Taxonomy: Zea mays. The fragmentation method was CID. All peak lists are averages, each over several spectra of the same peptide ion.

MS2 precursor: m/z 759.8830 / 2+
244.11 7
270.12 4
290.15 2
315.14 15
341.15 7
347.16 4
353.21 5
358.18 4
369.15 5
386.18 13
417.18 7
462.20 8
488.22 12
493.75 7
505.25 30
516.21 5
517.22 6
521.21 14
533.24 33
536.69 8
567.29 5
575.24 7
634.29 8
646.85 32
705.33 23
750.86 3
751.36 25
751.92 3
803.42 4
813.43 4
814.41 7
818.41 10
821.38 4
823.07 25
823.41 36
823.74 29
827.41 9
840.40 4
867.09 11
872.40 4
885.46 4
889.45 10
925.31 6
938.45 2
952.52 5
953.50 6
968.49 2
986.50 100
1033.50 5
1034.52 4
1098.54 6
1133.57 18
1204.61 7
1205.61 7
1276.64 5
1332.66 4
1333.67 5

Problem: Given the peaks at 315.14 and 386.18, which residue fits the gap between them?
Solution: A gap of 71.04 fits alanine (A), residue mass 71.04.

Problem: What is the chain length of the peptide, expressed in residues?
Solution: 15 residues long.

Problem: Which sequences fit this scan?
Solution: WGAAFPAIAISGDDK
Estimated probability: 99%

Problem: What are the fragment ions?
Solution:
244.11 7 b2
270.12 4 ?
290.15 2 internal AAF
315.14 15 b3
341.15 7 ?
347.16 4 internal GAAF
353.21 5 internal PAIA
358.18 4 a4
369.15 5 ?
386.18 13 b4
417.18 7 ?
462.20 8 ?
488.22 12 ?
493.75 7 y10(2+)
505.25 30 a5
516.21 5 ?
517.22 6 ?
521.21 14 y5
533.24 33 b5
536.69 8 ?
567.29 5 y11(2+)
575.24 7 ?
634.29 8 y6
646.85 32 ?
705.33 23 y7
750.86 3 parent-18(2+)
751.36 25 parent-17(2+)
751.92 3 ?
803.42 4 ?
813.43 4 ?
814.41 7 b8
818.41 10 y8
821.38 4 ?
823.07 25 ?
823.41 36 ?
823.74 29 ?
827.41 9 ?
840.40 4 ?
867.09 11 ?
872.40 4 ?
885.46 4 b9
889.45 10 y9
925.31 6 ?
938.45 2 ?
952.52 5 ?
953.50 6 ?
968.49 2 y10-18
986.50 100 y10
1033.50 5 ?
1034.52 4 ?
1098.54 6 ?
1133.57 18 y11
1204.61 7 y12
1205.61 7 y12 iso1
1276.64 5 ?
1332.66 4 y14
1333.67 5 y14 iso1

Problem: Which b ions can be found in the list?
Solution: b2, b3, b4, b5, b8 and b9.